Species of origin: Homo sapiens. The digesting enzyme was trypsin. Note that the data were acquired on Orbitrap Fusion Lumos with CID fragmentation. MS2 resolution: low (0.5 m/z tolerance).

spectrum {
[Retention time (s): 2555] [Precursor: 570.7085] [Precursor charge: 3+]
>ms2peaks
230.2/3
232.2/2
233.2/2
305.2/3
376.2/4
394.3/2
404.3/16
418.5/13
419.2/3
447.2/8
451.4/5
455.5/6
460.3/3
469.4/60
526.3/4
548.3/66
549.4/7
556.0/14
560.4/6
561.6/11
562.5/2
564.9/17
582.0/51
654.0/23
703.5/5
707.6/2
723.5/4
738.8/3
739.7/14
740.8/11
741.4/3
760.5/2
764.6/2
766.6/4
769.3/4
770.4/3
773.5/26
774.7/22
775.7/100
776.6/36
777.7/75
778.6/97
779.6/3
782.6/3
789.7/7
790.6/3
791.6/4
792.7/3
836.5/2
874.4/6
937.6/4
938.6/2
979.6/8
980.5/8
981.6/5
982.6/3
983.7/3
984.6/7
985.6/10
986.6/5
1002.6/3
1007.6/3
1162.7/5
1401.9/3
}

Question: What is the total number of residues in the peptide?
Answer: A total of 7 residues.

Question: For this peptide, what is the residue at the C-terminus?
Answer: Lysine, K.

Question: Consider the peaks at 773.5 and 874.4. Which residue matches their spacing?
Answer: That is a gap of 100.9, so it matches threonine (T) (residue mass 101.0).

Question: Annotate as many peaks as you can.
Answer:
* 376.2 = a1
* 404.3 = b1
* 418.5 = b2++
* 451.4 = y1
* 469.4 = b3++
* 548.3 = y2
* 549.4 = y2 isotope
* 564.9 = parent-H2O+++
* 582.0 = b5++
* 654.0 = y6++
* 773.5 = y4
* 836.5 = b2
* 874.4 = y5
* 937.6 = b3
* 938.6 = b3 isotope
* 1162.7 = b5

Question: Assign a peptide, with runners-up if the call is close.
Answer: (tmtpro)-VK(tmtpro)TPQPK(tmtpro) (confidence 98%)

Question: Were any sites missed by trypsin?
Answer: 1: after K2.